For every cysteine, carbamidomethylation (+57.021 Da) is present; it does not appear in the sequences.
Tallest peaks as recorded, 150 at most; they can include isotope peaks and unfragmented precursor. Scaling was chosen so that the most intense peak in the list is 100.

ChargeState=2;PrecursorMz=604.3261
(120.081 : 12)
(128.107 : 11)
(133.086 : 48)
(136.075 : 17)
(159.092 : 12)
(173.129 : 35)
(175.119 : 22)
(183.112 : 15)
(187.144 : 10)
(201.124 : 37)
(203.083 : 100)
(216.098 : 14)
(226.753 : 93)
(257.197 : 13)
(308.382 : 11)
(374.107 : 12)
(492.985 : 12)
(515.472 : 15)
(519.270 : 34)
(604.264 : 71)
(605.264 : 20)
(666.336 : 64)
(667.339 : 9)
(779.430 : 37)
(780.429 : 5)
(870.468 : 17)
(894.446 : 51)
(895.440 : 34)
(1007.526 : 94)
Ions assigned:
y1: 175.119
y4: 519.270
y5: 666.336
y6: 779.430
y7: 894.446
y8: 1007.526
b2: 201.124
b2-18: 183.112
a2: 173.129
Imm-F: 120.081
Imm-W: 159.092
y5 isotope: 667.339
y6 isotope: 780.429
Possible peptides:
1) VTLDLFGTWR (very high)
Modifications: none | Theoretical neutral mass: 1206.6397 Da | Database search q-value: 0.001 | Observed mass: 1206.638 Da | Specificity: one end was not made by the enzyme

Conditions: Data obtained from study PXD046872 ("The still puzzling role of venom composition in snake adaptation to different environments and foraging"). Experimental condition: material: venom (pooled per species); extract: in-solution tryptic digest (FASP); setting: wild-caught, Amazon rainforest. Proteins were subjected to digestion with trypsin. Instrument used: Orbitrap Exploris 480.